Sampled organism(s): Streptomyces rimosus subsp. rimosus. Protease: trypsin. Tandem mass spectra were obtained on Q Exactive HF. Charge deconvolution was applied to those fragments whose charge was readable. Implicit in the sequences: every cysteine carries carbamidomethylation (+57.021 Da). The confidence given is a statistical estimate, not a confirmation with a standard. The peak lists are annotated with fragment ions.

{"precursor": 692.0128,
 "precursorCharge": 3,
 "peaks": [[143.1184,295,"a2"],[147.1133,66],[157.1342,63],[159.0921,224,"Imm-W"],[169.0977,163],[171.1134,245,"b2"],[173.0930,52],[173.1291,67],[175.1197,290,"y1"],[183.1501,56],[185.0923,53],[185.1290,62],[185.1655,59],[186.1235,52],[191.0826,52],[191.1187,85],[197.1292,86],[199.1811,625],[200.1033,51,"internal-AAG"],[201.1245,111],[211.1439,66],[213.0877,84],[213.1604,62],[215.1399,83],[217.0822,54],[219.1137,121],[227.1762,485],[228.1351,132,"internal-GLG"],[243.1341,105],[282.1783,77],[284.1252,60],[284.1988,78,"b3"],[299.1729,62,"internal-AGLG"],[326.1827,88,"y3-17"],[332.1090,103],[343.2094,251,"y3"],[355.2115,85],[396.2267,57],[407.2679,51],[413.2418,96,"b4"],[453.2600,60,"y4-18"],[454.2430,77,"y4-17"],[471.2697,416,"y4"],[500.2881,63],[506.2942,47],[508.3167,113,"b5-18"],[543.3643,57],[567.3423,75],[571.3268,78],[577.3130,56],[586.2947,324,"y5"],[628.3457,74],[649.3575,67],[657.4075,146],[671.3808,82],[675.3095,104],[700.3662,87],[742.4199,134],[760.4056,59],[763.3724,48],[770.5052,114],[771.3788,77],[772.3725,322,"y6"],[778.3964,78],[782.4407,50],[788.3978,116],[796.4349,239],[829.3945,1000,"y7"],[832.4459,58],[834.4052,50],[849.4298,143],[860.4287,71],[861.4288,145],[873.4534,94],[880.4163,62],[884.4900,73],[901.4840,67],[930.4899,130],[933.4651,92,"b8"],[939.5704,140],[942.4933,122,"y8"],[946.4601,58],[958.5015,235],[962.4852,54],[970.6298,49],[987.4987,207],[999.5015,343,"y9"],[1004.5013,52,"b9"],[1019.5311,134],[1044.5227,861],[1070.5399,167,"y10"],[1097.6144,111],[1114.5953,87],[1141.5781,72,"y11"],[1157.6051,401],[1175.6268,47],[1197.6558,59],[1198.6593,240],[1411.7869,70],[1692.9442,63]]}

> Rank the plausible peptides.
AVLEIDEYAAGLGWDQPAR
Conf.: very strong

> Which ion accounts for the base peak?
Peak m/z 829.3945 -> y7: the last 7 residues (GWDQPAR), charge 1+.

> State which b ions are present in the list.
b2, b3, b4, b8 and b9.